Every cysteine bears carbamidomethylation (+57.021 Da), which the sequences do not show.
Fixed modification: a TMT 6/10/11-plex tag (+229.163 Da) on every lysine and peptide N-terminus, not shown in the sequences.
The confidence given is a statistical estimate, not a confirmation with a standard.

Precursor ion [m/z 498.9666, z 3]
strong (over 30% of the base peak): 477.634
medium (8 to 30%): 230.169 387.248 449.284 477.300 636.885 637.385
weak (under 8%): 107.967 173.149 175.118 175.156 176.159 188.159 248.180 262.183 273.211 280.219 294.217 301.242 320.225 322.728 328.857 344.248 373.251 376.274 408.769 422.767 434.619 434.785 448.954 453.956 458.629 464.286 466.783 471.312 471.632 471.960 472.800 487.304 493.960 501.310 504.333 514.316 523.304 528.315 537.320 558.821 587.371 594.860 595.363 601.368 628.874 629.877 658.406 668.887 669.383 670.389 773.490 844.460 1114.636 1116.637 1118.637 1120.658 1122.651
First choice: KGEAM[Oxidation]QK
Certainty: 90%
Modifications: oxidation on M5
Backbone bonds with an ion: 6 of 6
Organism: Mus musculus
Order taken from the database: none
Peak labels: 477.634 -> precursor-CH4SO^3; 230.169 -> whole tag; 387.248 -> b3^2; 422.767 -> b4^2; 376.274 -> y1; 587.371 -> y3-CH4SO; 504.333 -> y2; 658.406 -> y4-CH4SO; 294.217 -> b1^2; 487.304 -> y2-NH3; 322.728 -> b2^2; 773.490 -> b3

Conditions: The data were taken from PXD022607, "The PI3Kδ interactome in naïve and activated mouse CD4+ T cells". The origin of the sample is Mus musculus. The sample: material: CD4+ T cell blasts; extract: streptavidin affinity purification; mixed: p110δ-AviTag vs control pull-down, unstimulated vs TCR-stimulated. Proteins were subjected to digestion with trypsin. The fragmentation method was HCD, and the measurements were made on Q Exactive Plus.